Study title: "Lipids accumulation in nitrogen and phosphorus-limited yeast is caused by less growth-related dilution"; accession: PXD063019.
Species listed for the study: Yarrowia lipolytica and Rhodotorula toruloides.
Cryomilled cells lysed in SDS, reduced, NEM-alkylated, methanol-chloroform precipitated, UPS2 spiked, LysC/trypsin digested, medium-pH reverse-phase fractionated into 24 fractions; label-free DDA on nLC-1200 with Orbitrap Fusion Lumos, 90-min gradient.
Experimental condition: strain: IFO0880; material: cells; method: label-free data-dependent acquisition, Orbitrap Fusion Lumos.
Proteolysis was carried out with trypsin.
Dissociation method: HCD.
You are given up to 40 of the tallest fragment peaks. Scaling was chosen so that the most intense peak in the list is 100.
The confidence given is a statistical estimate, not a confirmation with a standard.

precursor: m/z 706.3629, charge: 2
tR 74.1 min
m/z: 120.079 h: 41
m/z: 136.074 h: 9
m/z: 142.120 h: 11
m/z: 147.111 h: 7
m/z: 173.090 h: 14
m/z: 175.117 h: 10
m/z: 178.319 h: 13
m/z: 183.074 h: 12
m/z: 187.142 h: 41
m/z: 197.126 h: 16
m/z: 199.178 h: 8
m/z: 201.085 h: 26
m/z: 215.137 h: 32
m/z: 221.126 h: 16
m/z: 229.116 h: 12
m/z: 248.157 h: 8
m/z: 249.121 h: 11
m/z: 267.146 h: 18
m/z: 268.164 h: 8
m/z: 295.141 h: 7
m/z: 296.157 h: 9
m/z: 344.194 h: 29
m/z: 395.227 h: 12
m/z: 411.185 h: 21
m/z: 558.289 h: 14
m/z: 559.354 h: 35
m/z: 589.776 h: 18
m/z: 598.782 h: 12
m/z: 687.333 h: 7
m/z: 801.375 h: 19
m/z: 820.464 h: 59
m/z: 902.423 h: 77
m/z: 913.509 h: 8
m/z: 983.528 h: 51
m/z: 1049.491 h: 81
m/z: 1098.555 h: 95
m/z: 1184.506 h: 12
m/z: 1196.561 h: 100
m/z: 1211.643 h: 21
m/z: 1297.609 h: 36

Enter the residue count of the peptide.
12 residues.

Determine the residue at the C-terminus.
It is arginine (R).

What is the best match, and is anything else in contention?
EAIDYNFGTLIR, 0.99

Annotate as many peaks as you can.
120.08 imm(F)
136.07 imm(Y)
173.09 a2+
175.12 y1+
183.07 b2-H2O+
201.09 b2+
296.16 b3-H2O+
411.19 b4-H2O+
559.35 y5+
820.46 y7+
983.53 y8+
1098.56 y9+
1211.64 y10+
Probable co-eluting peptide: ITFFTNEYFTK (2+, m/z 705.85): y1+ 147.11, b2+ 215.14, y2+ 248.16, y3+ 395.23, y4+ 558.29, y5+ 687.33, y6+ 801.38, y7+ 902.42, y8+ 1049.49, y9+ 1196.56, y10+ 1297.61